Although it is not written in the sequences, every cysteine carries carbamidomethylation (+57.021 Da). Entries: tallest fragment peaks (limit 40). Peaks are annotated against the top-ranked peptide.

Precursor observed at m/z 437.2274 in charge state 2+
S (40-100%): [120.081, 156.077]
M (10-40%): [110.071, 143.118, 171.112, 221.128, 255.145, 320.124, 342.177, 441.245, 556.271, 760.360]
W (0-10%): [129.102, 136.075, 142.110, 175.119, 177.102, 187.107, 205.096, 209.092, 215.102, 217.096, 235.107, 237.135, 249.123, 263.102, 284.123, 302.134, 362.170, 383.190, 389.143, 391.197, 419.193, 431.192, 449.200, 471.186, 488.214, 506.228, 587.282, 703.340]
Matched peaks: y1+ at 156.077, y2+ at 255.145, y3+ at 342.177, y4+ at 441.245, y4++ at 221.128, y5+ at 556.271, y6+ at 703.340, y7+ at 760.360, b2+ at 171.112, y2-H2O+ at 237.135, a2+ at 143.118, internal GF-CO at 177.102, internal VS at 187.107, internal GF at 205.096, internal DV at 215.102, internal FD-CO at 235.107, internal FD at 263.102, internal DVS-H2O at 284.123, internal DVS at 302.134, internal GFD at 320.124, internal FDV at 362.170, internal GFDV at 419.193, internal FDVS at 449.200, immonium H at 110.071, immonium F at 120.081
Plausible peptides:
1. LGFDVSVH (0.99)
Modified residues: none | Molecular formula: C40H60N10O12 | Intensity explained: 87% | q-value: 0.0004 | Neutral mass: 872.440 Da | Specificity: one end was not made by the enzyme

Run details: The proteins were cleaved with trypsin. Fragmentation by HCD; spectra measured on Q Exactive.